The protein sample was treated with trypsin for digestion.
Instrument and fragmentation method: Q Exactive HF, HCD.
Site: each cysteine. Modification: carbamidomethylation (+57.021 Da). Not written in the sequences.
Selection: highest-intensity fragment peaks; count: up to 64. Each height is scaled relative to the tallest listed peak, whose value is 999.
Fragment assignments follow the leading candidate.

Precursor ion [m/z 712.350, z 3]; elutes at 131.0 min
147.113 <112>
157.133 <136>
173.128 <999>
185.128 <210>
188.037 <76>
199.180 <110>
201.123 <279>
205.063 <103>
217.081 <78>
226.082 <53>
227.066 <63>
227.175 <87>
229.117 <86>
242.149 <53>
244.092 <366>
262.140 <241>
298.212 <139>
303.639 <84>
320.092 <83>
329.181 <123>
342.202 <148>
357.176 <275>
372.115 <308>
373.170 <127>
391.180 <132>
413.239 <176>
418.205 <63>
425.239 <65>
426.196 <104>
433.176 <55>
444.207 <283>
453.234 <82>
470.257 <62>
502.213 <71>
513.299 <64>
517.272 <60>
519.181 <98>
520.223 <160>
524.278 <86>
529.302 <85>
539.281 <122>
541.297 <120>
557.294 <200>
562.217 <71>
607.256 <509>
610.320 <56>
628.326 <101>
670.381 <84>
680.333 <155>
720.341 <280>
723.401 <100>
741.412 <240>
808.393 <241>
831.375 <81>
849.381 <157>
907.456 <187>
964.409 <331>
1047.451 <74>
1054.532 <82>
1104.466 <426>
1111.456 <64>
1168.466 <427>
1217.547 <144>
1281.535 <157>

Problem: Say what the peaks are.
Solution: 147.113: y(1) | 262.140: y(2) | 391.180: y(3) | 520.223: y(4) | 607.256: y(5) | 720.341: y(6) | 849.381: y(7) | 964.409: y(8) | 1111.456: y(9) | 1168.466: y(10) | 1281.535: y(11) | 201.123: b(2) | 329.181: b(3) | 444.207: b(4) | 557.294: b(5) | 670.381: b(6) | 741.412: b(7) | 373.170: y(3)-H2O | 502.213: y(4)-H2O | 831.375: y(7)-H2O | 1047.451: y(9)-CH4SO | 1104.466: y(10)-CH4SO | 1217.547: y(11)-CH4SO | 426.196: b(4)-H2O | 539.281: b(5)-H2O | 723.401: b(7)-H2O | 173.128: a(2) | 157.133: internal IA-CO | 185.128: internal IA | 199.180: internal II-CO | 205.063: internal GM[Oxidation] | 217.081: internal SE | 227.175: internal II | 229.117: internal DI | 242.149: internal LQ | 244.092: internal QD | 298.212: internal IIA | 320.092: internal GM[Oxidation]D | 342.202: internal DII | 357.176: internal LQD | 413.239: internal DIIA | 433.176: internal LGM[Oxidation]D | 470.257: internal LQDI

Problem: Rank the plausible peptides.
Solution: SLQDIIAILGM[Oxidation]DELSEEDK
Assignment confidence: 99%